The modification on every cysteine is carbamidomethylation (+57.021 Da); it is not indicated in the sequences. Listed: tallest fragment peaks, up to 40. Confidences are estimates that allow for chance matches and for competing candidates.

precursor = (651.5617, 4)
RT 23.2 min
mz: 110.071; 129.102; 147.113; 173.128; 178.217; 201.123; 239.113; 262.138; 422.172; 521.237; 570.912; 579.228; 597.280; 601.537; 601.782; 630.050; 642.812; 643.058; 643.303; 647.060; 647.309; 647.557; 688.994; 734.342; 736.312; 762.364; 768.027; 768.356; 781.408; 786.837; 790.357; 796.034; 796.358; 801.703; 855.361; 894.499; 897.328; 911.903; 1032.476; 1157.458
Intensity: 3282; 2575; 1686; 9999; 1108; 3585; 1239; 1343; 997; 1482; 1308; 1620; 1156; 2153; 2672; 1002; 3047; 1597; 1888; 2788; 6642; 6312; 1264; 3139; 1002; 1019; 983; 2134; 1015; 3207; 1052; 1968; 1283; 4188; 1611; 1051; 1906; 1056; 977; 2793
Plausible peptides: {"SLTTHQIIHTGEKPYTCDVCDK": 0.99}
PTMs: only the fixed ones
Formula: C110H175N31O38S2
Precursor mass error: +0.8 ppm
Explained intensity: 81%
Bond coverage: 14 of 21
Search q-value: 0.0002
Termini: one end was not made by the enzyme
Order taken from the database: S1-L2, Q6-I7, G11-K13, P14-Y15, T16-D18
Ion assignments: 110.071 is imm(H); 129.102 is y1-18; 147.113 is y1; 173.128 is a2; 201.123 is b2; 239.113 is internal TH; 262.138 is y2; 422.172 is y3; 521.237 is y4; 579.228 is y9(2+); 601.537 is y20(4+); 601.782 is y20(4+) 13C; 647.060 is p-18(4+); 647.309 is p-17(4+); 647.557 is p-17(4+) 13C; 734.342 is y18(3+); 736.312 is y12(2+); 768.027 is y19(3+); 768.356 is y19(3+) 13C; 781.408 is b7; 786.837 is y13(2+); 801.703 is y20(3+); 855.361 is y14(2+); 894.499 is b8; 897.328 is y7; 911.903 is y15(2+); 1032.476 is y17(2+); 1157.458 is y9

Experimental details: Spectra from Orbitrap Fusion ETD, fragmentation method HCD. These are synthetic peptides, not a digest.